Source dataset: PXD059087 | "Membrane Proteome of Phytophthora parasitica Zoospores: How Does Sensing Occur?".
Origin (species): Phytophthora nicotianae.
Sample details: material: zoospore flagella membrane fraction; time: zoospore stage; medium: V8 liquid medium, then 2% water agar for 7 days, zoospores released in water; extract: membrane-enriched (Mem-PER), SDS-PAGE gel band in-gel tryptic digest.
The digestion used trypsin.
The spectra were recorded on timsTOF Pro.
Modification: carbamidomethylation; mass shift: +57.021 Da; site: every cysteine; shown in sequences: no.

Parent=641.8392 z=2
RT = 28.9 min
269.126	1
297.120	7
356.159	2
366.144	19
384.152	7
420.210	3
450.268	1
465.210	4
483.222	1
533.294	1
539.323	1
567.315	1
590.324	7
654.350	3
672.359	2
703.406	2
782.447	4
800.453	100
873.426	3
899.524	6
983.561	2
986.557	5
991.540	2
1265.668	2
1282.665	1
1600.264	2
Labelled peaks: 269.126 (a4); 297.120 (b4); 356.159 (a5); 366.144 (b5-H2O); 384.152 (b5); 420.210 (y4); 450.268 (y9^2); 465.210 (b6-H2O); 483.222 (b6); 533.294 (y5); 567.315 (internal PIGIDA); 590.324 (y6); 703.406 (y7); 782.447 (y8-H2O); 800.453 (y8); 899.524 (y9); 986.557 (y10); 1282.665 (precursor)
ID: AN(-17.03)GASVPIGIDASK
Confidence: medium, 70%
Other contenders: anything else (very low, 30%)
Measured neutral mass: 1281.664 Da